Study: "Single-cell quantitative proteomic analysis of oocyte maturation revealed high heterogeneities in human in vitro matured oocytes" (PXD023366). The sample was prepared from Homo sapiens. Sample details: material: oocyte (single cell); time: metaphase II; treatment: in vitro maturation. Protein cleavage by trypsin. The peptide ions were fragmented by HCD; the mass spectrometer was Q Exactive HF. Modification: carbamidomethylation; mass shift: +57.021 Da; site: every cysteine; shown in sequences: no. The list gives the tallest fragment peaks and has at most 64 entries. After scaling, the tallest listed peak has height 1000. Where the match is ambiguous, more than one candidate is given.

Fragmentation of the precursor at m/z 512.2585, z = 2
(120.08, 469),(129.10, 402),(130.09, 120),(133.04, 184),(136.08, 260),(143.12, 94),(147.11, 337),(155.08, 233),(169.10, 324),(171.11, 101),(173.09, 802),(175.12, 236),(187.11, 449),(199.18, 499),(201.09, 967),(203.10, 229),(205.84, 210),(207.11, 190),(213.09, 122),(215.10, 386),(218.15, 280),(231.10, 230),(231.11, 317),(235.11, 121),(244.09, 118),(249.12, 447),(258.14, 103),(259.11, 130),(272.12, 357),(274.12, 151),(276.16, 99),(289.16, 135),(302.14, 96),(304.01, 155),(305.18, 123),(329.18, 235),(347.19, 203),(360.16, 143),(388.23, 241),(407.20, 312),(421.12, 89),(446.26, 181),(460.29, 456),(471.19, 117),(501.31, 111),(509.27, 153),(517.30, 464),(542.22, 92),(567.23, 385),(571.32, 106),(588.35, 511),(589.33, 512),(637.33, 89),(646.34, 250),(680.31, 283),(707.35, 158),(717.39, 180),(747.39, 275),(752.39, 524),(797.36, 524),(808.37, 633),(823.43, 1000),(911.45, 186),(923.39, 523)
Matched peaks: 136.08: imm Y, 173.09: a2, 175.12: y1, 201.09: b2, 272.12: b3, 460.29: y4, 571.32: y5-18, 589.33: y5, 752.39: y6, 823.43: y7
Proposed peptide: AEAYESVVR [high]
Modifications: none | Calculated mass: 1022.5033 Da | Precursor mass error: -0.8 ppm | Bond coverage: 5 of 8 | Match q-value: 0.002 | Source protein: Protein PAT1 homolog 2 (PATL2, C9JE40) | Location: 254-262 | Precursor neutral mass: 1022.502 Da
Probably co-isolated: VDGALCMEK, 2+, precursor 511.74. Ions: 147.11: y1, 215.10: b2, 276.16: y2, 407.20: y3, 567.23: y4, 680.31: y5, 808.37: y7, 923.39: y8